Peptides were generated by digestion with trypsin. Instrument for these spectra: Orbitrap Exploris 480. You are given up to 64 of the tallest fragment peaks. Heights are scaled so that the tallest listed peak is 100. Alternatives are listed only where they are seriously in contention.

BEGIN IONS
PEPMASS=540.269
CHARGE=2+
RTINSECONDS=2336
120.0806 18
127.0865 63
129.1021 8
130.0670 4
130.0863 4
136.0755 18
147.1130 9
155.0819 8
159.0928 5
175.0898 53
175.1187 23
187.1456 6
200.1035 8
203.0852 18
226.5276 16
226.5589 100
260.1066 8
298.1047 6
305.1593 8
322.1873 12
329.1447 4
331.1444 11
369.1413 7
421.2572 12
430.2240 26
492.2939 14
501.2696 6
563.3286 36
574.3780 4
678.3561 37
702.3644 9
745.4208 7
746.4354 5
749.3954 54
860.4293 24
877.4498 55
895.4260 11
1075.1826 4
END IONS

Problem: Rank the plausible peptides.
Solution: AMQADAAVFR
Assignment confidence: high, 99%

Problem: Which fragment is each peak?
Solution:
y1 +R 175.12
y2 +F 322.19
y3 +V 421.26
y4 +A 492.29
y5 +A 563.33
y6 +D 678.36
y7 +A 749.40
y8 +Q 877.45
b2 +AM 203.09
b3 +Q 331.14
y2-NH3 305.16
y8-NH3 860.43
y8-H2O++ 430.22
a2 175.09
internal QA 200.10
internal MQ 260.11
internal ADAA 329.14
imm(F) 120.08

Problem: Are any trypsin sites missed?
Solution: Zero.

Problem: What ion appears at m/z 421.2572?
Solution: m/z 421.2572, ion y3, the last 3 residues (VFR), charge 1+.

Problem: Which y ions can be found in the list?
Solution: y1, y2, y3, y4, y5, y6, y7 and y8.